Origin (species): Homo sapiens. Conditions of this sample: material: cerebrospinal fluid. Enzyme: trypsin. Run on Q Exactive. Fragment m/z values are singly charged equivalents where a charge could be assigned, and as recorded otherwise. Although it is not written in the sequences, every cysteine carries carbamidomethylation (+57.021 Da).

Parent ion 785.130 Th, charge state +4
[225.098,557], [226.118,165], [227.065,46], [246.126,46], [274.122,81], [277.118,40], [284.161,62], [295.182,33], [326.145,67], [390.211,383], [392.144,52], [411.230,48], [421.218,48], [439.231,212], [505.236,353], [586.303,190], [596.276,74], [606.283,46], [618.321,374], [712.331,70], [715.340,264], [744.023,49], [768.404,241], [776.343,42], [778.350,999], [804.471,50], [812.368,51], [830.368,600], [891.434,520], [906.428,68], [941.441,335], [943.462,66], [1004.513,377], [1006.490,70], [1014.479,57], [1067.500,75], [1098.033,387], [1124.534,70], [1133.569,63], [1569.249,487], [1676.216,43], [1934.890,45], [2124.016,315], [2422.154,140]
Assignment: HSTIFEN[Deamidated]LANKADRDQYELLCLDNTR
Estimated confidence: 0.99
Lower-ranked matches: n/a
Share of listed intensity explained: 84%; Cleavages seen: 16 of 25; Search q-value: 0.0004; Organism: Homo sapiens; Neutral mass: 3136.491 Da; Stretches of unproven order: H1-S2, N10-K11, A12-Y17, N24-R26
Peak annotations: [(390.21, "y3"), (505.24, "y4"), (618.32, "y5"), (778.35, "y6"), (891.43, "y7"), (1004.51, "y8"), (1133.57, "y9"), (941.44, "y15^2"), (2124.02, "y17"), (1098.03, "y18^2"), (225.10, "b2"), (326.15, "b3"), (439.23, "b4"), (586.30, "b5"), (715.34, "b6"), (830.37, "b7"), (943.46, "b8"), (1014.48, "b9"), (1067.50, "b18^2"), (421.22, "b4-18"), (812.37, "b7-18"), (1569.25, "precursor^2"), (246.13, "int. LC-28"), (274.12, "int. LC"), (277.12, "int. FE"), (392.14, "int. FEN[Deamidated]")]